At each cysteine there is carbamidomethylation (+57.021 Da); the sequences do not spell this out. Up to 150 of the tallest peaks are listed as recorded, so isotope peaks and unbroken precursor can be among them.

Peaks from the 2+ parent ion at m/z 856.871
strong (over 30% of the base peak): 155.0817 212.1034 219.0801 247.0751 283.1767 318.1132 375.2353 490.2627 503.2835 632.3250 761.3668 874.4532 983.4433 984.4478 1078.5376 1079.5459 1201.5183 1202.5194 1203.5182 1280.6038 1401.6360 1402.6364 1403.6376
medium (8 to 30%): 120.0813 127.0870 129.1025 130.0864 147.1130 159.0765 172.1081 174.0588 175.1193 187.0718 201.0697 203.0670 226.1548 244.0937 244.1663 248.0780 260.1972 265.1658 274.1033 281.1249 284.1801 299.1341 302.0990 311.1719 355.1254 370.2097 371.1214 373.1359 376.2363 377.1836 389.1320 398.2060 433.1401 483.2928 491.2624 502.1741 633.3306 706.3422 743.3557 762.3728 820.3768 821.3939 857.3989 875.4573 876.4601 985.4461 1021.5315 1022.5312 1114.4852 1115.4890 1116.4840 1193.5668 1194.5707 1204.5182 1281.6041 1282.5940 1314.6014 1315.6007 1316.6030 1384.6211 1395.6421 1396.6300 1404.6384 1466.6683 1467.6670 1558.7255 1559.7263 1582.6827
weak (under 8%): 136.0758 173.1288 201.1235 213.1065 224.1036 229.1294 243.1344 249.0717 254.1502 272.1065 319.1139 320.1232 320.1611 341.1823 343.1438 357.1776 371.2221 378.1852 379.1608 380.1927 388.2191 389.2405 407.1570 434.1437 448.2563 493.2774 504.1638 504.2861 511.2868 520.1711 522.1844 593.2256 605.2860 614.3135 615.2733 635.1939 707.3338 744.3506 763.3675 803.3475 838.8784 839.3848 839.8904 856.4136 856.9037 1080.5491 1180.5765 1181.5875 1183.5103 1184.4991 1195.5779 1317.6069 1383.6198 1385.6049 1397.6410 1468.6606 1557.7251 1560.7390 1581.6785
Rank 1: MDADSDGFIEENELK - very high
Modifications: none
Calculated monoisotopic mass: 1711.7247 Da
Bonds covered: 13 of 14
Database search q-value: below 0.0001
Neutral mass: 1711.727 Da
Order not fixed by the main ion series: M1-D2
Fragment assignments:
  147.1130 y1+
  260.1972 y2+
  389.2405 y3+
  503.2835 y4+
  632.3250 y5+
  761.3668 y6+
  874.4532 y7+
  1021.5315 y8+
  1078.5376 y9+
  1193.5668 y10+
  1280.6038 y11+
  1395.6421 y12+
  1466.6683 y13+
  247.0751 b2+
  318.1132 b3+
  433.1401 b4+
  520.1711 b5+
  635.1939 b6+
  129.1025 y1-H2O+
  130.0864 y1-NH3+
  614.3135 y5-H2O+
  743.3557 y6-H2O+
  219.0801 a2+
  274.1033 internal-ADS
  302.0990 internal-DAD
  320.1232 internal-DGF
  355.1254 internal-EEN-H2O
  357.1776 internal-NEL
  373.1359 internal-EEN
  389.1320 internal-DADS
  407.1570 internal-SDGF
  120.0813 F immonium
  248.0780 b2+ 13C
  319.1139 b3+ 13C
  434.1437 b4+ 13C
  504.2861 y4+ 13C
  633.3306 y5+ 13C
  762.3728 y6+ 13C
  875.4573 y7+ 13C
  876.4601 y7+ 13C2
  1022.5312 y8+ 13C
  1079.5459 y9+ 13C
  1080.5491 y9+ 13C2
  1194.5707 y10+ 13C
  1195.5779 y10+ 13C2
  1281.6041 y11+ 13C
  1467.6670 y13+ 13C
  1468.6606 y13+ 13C2
Apparently also in the isolation window: GPGVSLSMYNTDDSIR, charge 2, m/z 856.40; its peaks: b2+ 155.0817, y1+ 175.1193, b3+ 212.1034, b4+ 311.1719, y3+ 375.2353, b5+ 398.2060, y4+ 490.2627, b6+ 511.2868, y5+ 605.2860, y6+ 706.3422, y7+ 820.3768, y8+ 983.4433, y9+ 1114.4852, y10+ 1201.5183, y11+ 1314.6014, y12+ 1401.6360, y14+ 1557.7251

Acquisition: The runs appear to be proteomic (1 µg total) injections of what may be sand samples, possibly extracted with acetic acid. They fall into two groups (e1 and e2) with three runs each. The digestion used trypsin. Note that fragmentation was by HCD.